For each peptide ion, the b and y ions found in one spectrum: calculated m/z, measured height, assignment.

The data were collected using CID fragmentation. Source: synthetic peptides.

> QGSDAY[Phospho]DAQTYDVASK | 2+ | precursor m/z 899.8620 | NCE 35
<pre>
305.182(190) [y3]
388.146(60) [b4]
404.250(230) [y4]
456.227(20) [y8^2]
459.183(40) [b5]
491.746(30) [y9^2]
519.277(500) [y5]
549.259(10) [y10^2]
670.774(40) [y11^2]
682.341(400) [y6]
702.213(70) [b6]
706.292(80) [y12^2]
763.806(80) [y13^2]
783.388(999) [y7]
807.322(120) [y14^2]
817.240(100) [b7]
835.833(300) [y15^2]
888.277(40) [b8]
911.447(320) [y8]
982.484(490) [y9]
1016.336(100) [b9]
1097.511(719) [y10]
1117.383(50) [b10]
1280.447(60) [b11]
1340.541(420) [y11]
1395.474(60) [b12]
1411.578(230) [y12]
1494.542(60) [b13]
1526.605(70) [y13]
1565.579(50) [b14]
1613.637(20) [y14]
1670.658(20) [y15]
</pre>

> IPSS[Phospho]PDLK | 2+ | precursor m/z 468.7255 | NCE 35
<pre>
147.113(40) [y1]
211.144(50) [b2]
260.197(609) [y2]
363.657(50) [y6^2]
375.224(20) [y3]
412.184(999) [y7^2]
562.227(10) [b5]
677.254(769) [b6]
726.307(90) [y6]
790.338(20) [b7]
823.360(80) [y7]
</pre>

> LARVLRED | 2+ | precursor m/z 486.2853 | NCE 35
<pre>
185.128(120) [b2]
263.087(90) [y2]
277.195(20) [b5^2]
341.230(410) [b3]
355.245(879) [b6^2]
394.225(180) [y6^2]
419.188(130) [y3]
419.767(999) [b7^2]
429.743(899) [y7^2]
440.298(150) [b4]
532.273(360) [y4]
553.382(420) [b5]
631.341(719) [y5]
709.483(30) [b6]
</pre>

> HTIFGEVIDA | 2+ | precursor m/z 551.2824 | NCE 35
<pre>
205.082(270) [y2]
318.166(160) [y3]
343.169(20) [b6^2]
352.198(30) [b3]
392.703(150) [b7^2]
417.234(160) [y4]
449.245(729) [b8^2]
499.266(100) [b4]
506.759(999) [b9^2]
556.288(10) [b5]
603.298(30) [y6]
685.330(250) [b6]
750.367(30) [y7]
784.399(709) [b7]
897.483(919) [b8]
1012.510(40) [b9]
</pre>

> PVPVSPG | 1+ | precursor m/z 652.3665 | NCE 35
<pre>
197.128(30) [b2]
260.124(120) [y3]
294.181(20) [b3]
393.250(110) [b4]
456.245(999) [y5]
480.282(839) [b5]
577.334(30) [b6]
</pre>

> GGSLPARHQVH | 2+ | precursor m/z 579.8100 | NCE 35
<pre>
255.145(70) [y2]
315.166(10) [b4]
383.204(50) [y3]
388.712(20) [b8^2]
422.730(539) [y7^2]
452.741(240) [b9^2]
479.272(80) [y8^2]
483.256(20) [b6]
502.275(360) [b10^2]
520.263(100) [y4]
522.789(80) [y9^2]
551.299(130) [y10^2]
639.357(120) [b7]
676.364(50) [y5]
747.401(40) [y6]
776.416(130) [b8]
844.454(500) [y7]
904.475(220) [b9]
1003.543(999) [b10]
</pre>

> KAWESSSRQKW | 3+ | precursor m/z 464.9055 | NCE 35
<pre>
200.139(20) [b2]
205.097(120) [y1]
258.134(60) [b4^2]
333.192(10) [y2]
352.696(10) [y5^2]
386.219(20) [b3]
396.212(10) [y6^2]
439.728(230) [y7^2]
504.249(100) [y8^2]
515.261(40) [b4]
530.762(80) [b9^2]
594.810(310) [b10^2]
597.289(509) [y9^2]
602.293(10) [b5]
632.807(999) [y10^2]
704.384(20) [y5]
791.416(20) [y6]
878.448(50) [y7]
932.458(20) [b8]
1007.490(20) [y8]
1060.517(30) [b9]
</pre>

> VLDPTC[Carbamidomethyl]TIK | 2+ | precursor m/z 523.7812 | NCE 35
<pre>
213.160(230) [b2]
328.187(250) [b3]
360.191(20) [y6^2]
417.705(120) [y7^2]
474.247(30) [y8^2]
622.323(10) [y5]
719.376(470) [y6]
834.403(999) [y7]
900.450(30) [b8]
947.487(30) [y8]
</pre>